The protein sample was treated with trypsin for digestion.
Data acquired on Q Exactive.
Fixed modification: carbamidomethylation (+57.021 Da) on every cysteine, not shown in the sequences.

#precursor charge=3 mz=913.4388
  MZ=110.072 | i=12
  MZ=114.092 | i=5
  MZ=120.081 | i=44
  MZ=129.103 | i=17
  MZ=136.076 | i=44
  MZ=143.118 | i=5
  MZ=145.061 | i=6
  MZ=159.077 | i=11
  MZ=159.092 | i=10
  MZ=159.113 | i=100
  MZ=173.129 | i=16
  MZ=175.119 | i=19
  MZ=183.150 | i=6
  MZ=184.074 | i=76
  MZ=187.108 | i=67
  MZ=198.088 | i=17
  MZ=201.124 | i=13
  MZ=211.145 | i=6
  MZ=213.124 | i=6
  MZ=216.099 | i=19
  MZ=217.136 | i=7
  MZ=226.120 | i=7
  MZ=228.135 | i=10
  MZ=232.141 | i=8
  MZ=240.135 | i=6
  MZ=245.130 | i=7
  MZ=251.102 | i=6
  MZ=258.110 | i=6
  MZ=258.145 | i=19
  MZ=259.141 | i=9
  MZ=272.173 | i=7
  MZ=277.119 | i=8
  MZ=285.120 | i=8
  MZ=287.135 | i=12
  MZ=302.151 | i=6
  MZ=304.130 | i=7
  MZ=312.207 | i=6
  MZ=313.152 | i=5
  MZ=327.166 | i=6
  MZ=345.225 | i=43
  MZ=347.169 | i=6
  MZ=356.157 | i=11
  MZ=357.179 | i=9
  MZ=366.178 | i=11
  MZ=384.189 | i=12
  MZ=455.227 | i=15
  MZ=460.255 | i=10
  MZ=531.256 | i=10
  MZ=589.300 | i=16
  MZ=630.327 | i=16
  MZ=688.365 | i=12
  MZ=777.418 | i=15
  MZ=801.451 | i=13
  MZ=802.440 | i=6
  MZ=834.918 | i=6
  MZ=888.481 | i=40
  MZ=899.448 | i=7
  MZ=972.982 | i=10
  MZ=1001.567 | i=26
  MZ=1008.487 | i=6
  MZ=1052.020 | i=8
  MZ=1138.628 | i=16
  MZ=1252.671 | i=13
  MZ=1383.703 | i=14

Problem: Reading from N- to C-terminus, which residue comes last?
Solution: R, that is, arginine.

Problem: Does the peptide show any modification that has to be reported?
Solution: The answer is no.

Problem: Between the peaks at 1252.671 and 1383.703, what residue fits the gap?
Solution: The gap comes to 131.032. The residue that fits is methionine (M), residue mass 131.040.

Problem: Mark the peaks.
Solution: 110.072 [H immonium], 120.081 [F immonium], 136.076 [Y immonium], 145.061 [internal-SG], 159.077 [internal-AS], 159.113 [a2], 173.129 [internal-LS-CO], 175.119 [y1], 187.108 [b2], 198.088 [internal-ASG-H2O], 201.124 [internal-LS], 216.099 [internal-ASG], 232.141 [y2], 240.135 [b3-H2O], 251.102 [internal-YS], 258.145 [b3], 277.119 [internal-FE], 287.135 [internal-ASGA], 327.166 [b4-H2O], 345.225 [y3], 384.189 [b5-H2O], 455.227 [b6-H2O], 460.255 [y4], 589.300 [y5], 688.365 [y6], 777.418 [y14^2], 801.451 [y7], 834.918 [y15^2], 888.481 [y8], 899.448 [y16^2], 972.982 [y17^2], 1001.567 [y9], 1008.487 [y18^2], 1052.020 [y19^2], 1138.628 [y10], 1252.671 [y11], 1383.703 [y12]

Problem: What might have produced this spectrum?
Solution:
1) SVASGAYSAFEDGIMNHLSLVEDLGR, 99%

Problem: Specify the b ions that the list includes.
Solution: b2 and b3.

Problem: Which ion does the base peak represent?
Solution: m/z 159.113 corresponds to a2, i.e. the first 2 residues (SV), charge 1+, minus CO.

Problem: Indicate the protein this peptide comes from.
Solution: Nuclear pore complex subunit Nup192 (NCU00273, Q7RZU0), residues 901 to 926.

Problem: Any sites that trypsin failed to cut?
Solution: It has none.